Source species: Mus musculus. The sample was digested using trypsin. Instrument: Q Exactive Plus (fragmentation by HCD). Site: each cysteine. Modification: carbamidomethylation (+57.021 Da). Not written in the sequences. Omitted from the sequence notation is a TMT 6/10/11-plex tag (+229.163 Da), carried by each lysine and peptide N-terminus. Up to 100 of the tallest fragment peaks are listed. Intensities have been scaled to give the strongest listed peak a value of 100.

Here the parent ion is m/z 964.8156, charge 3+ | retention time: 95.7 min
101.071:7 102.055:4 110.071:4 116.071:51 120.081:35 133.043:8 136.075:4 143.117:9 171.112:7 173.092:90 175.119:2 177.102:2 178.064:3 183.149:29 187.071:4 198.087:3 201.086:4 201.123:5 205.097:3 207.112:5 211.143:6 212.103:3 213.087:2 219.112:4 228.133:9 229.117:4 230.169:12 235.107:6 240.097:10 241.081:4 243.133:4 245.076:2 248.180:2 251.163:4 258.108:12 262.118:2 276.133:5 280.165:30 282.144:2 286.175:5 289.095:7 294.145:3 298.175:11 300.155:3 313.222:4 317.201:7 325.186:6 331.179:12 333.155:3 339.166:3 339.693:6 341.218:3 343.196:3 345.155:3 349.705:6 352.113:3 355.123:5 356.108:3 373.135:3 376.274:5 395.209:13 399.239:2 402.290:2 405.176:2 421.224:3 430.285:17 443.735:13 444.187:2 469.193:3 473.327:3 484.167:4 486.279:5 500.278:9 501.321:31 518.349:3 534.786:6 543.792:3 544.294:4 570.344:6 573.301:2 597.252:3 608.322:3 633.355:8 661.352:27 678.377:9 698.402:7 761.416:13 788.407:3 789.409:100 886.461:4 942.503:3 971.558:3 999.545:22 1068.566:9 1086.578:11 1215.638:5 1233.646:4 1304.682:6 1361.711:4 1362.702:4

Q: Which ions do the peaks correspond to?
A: 116.07 [y1], 173.09 [y2], 286.18 [y3], 343.20 [y4], 317.20 [b1], 430.29 [b2], 501.32 [b3], 661.35 [b4], 789.41 [b5], 886.46 [b6], 999.55 [b7], 1086.58 [b8], 1233.65 [b9], 1304.68 [b10], 1361.71 [b11], 325.19 [y4-H2O], 1068.57 [b8-H2O], 1215.64 [b9-H2O], 402.29 [a2], 473.33 [a3], 633.36 [a4], 761.42 [a5], 143.12 [int. GL-CO], 171.11 [int. GL], 177.10 [int. GF-CO], 183.15 [int. PI-CO], 187.07 [int. EG], 201.09 [int. AE], 201.12 [int. IS], 205.10 [int. GF], 207.11 [int. SF-CO], 211.14 [int. PI], 219.11 [int. FA], 228.13 [int. GLG], 229.12 [int. DL], 235.11 [int. SF], 240.10 [int. EQ-H2O], 243.13 [int. LE], 245.08 [int. ED], 258.11 [int. EQ], 262.12 [int. GFG], 276.13 [int. FAG], 280.17 [int. PIS-H2O], 282.14 [int. LEG-H2O], 289.10 [int. CQ], 298.18 [int. PIS], 300.16 [int. LEG], 333.16 [int. AGFG], 341.22 [int. GLGL], 345.16 [int. LAC], 355.12 [int. QED-H2O], 373.14 [int. QED], 405.18 [int. FGAE], 573.30 [int. PISFAG], 101.07 [immonium Q], 102.06 [immonium E], 120.08 [immonium F], 133.04 [immonium C(cam)], 230.17 [cleaved tag]

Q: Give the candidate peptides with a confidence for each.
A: SLACQPISFAGFGAEQEDLEGLGLGP
Certainty: secure
Next best: -